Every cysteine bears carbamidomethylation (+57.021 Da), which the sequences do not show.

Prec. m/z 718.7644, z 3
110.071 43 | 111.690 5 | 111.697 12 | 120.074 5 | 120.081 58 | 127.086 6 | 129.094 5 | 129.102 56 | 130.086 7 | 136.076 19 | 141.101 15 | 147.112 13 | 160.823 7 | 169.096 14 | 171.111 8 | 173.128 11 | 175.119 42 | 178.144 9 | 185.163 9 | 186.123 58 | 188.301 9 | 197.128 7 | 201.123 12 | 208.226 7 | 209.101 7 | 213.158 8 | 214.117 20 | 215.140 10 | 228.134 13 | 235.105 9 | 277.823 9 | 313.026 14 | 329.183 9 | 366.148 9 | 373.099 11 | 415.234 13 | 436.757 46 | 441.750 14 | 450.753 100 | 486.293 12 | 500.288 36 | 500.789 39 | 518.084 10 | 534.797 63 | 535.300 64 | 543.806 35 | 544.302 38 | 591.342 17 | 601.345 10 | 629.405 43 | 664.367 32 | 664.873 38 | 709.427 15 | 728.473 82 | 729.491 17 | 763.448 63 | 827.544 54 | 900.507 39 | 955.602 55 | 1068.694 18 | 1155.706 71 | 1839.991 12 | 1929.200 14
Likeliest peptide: APIRLPDHVSIQVVVVQKR (prob. 0.99)
PTMs: none
Molecular formula: C97H168N30O25
Cleavages seen: 10 of 18
Taxon: Homo sapiens
Neutral mass: 2153.271 Da
Order not fixed by the main ion series: A1-P2, I3-D7, V15-K18
Peaks accounted for: 110.071 imm H, 141.101 a2, 169.096 b2, 173.128 internal SI-CO, 175.119 y1, 201.123 internal SI, 228.134 internal QV, 329.183 internal SIQ, 441.750 b8-H2O^2, 450.753 b8^2, 500.288 b9^2, 500.789 b9^2+i, 534.797 b10-H2O^2, 535.300 b10-NH3^2, 543.806 b10^2, 544.302 b10^2+i, 591.342 b11-H2O^2, 629.405 y5, 664.367 b12^2, 664.873 b12^2+i, 728.473 y6, 763.448 b7, 827.544 y7, 900.507 b8, 955.602 y8, 1068.694 y9, 1155.706 y10

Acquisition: Material from Homo sapiens was analysed. Digestion protease: trypsin. Fragmentation used: HCD.